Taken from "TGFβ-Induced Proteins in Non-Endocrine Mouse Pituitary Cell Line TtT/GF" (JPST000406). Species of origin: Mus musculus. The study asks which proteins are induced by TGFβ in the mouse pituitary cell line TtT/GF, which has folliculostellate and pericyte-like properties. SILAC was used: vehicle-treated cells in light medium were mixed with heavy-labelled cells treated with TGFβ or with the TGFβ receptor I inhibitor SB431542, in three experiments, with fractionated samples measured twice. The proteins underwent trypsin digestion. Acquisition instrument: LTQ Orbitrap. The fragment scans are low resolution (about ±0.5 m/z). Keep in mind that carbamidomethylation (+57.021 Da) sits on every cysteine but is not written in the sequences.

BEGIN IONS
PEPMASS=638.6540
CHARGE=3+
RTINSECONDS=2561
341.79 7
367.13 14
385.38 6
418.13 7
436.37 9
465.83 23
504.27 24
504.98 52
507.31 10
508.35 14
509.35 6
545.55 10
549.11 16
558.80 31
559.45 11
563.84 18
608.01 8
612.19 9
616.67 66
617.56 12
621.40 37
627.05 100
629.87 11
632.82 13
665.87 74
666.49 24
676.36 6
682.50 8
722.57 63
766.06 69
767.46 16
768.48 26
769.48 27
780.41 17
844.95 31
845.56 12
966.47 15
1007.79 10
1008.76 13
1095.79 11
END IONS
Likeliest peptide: QPGTSLVDADTFHHQVR(+6.02)
Conf.: secure, 99%
PTMs: a heavy SILAC label on R17
Formula: C76[13C]6H126N26O27
Precursor error: -4.5 ppm
Intensity explained: 51%
Cleavages seen: 7 of 16
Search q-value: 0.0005
Species: Mus musculus
Precursor neutral mass: 1912.940 Da
Peak labels:
  665.87 y11²⁺
  766.06 y13²⁺
  616.67 y10²⁺ or b12²⁺
  722.57 y12²⁺
  558.80 y9²⁺
  844.95 y15²⁺
  465.83 y7²⁺
  563.84 y15³⁺
  780.41 b8-H2O
  966.47 b10-H2O
  367.13 b4-NH3 or y9-H2O³⁺
  632.82 p-H2O³⁺
  545.55 y4 or b15³⁺
  608.01 b12-H2O²⁺ or y10-NH3²⁺
  682.50 y5
  341.79 y5²⁺
  676.36 b13-H2O²⁺